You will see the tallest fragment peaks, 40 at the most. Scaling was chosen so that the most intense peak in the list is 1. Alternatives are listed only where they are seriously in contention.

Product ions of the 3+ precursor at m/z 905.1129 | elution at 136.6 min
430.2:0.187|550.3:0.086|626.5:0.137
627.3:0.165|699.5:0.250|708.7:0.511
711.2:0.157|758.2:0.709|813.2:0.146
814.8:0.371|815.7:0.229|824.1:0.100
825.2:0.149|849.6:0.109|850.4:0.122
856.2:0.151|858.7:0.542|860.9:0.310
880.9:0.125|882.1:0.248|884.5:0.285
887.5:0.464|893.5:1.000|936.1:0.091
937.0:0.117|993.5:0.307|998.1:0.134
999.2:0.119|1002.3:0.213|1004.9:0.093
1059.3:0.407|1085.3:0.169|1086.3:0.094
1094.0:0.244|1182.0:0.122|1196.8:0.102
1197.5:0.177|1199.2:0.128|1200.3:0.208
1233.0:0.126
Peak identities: 430.2 -> y4; 711.2 -> y6 +NS(+79.97); 824.1 -> y7 +L; 998.1 -> y9 +SS; 1085.3 -> y10 +S; 627.3 -> b3 +(+229.16)-HFL; 550.3 -> b7++; 708.7 -> b10++ +STQ; 758.2 -> b11++ +V; 814.8 -> b12++ +N; 858.7 -> b13++ +S; 1002.3 -> b16++ +SSL; 1059.3 -> b17++ +N; 813.2 -> y8-H3PO4; 849.6 -> b13-H2O++; 1182.0 -> b19-H2O++; 1086.3 -> y10 isotope
Interpretation: (+229.16)-HFLPLDFSTQVNSSSLNS(+79.97)PTGR [fairly high]
Molecular formula: C113[13C]4H183N31[15N]O40P; Cleavages seen: 10 of 21; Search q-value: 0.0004; Taxon: Mus musculus

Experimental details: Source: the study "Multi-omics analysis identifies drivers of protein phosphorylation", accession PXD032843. The biological material was derived from Mus musculus. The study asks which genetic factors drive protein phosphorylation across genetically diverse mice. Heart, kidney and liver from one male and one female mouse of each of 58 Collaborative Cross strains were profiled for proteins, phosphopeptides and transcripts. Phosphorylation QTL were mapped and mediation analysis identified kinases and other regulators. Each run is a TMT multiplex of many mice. Proteolytic enzyme: trypsin. Peptides were fragmented with CID. MS2 resolution: low (0.5 m/z tolerance).